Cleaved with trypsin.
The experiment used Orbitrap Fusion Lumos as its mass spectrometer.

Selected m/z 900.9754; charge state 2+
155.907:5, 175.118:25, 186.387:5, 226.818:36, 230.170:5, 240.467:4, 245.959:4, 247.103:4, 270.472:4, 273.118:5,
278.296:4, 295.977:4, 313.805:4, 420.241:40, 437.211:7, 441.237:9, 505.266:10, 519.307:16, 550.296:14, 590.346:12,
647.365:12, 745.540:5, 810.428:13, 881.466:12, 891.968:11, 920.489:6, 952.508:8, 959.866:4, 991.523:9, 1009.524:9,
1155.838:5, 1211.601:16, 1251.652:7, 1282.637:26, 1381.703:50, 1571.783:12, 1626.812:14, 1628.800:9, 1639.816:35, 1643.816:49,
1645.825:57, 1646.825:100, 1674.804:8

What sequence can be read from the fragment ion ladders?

The uncharged mass of the precursor at m/z 900.9754 (2+) is 1799.936 Da.

y series, read from the C-terminus, beginning at water plus a proton (19.018):
y1 175.118: +156.100 = R
y3 437.211: +262.093 = possibly D + F, or M + M (order not shown)
y4 550.296: +113.085 = L/I
y(n) 920.489: +370.193 = residues left unassigned
y(n) 991.523: +71.034 = A
y(n) 1211.601: +220.078 = possibly G + Y (order not shown)
y(n) 1282.637: +71.036 = A
y(n) 1381.703: +99.066 = V
From the last y ion to the whole peptide (MH+): 419.24 = D with the terminal +304.21

We read the b series from the N-terminus, starting from a proton (1.007):
b1 420.241: +419.234 = D with the terminal +304.21
b2 519.307: +99.066 = V
b3 590.346: +71.039 = A
b4 647.365: +57.019 = G
b5 810.428: +163.063 = Y
b6 881.466: +71.038 = A
b7 952.508: +71.042 = A
b8 1009.524: +57.016 = G
b10 1251.652: +242.128 = possibly E + L/I (order not shown)
b(n) 1626.812: +375.160 = residues left unassigned
From: last b ion; to: whole peptide (MH+ - H2O); difference: 156.12 = R

Combined: (+304.21)-DVAGYAAG[242.128 Da]L[262.093 Da]R. These steps give only the mass of each gap. Leu and Ile weigh the same, so both are written L.

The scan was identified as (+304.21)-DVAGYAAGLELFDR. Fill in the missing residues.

242.128 Da is LE, whose residues add up to 242.127.
262.093 Da is FD, whose residues add up to 262.095.
The whole peptide comes to 1799.938 Da, against 1799.936 measured.

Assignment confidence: near certain
Ions assigned: y1 (175.118), y3 (437.211), y4 (550.296), y8 (920.489), y9 (991.523), y11 (1211.601), y12 (1282.637), y13 (1381.703), b1 (420.241), b2 (519.307), b3 (590.346), b4 (647.365), b5 (810.428), b6 (881.466), b7 (952.508), b8 (1009.524), b10 (1251.652), b13 (1626.812), y2-NH3 (273.118), p-H2O++ (891.968)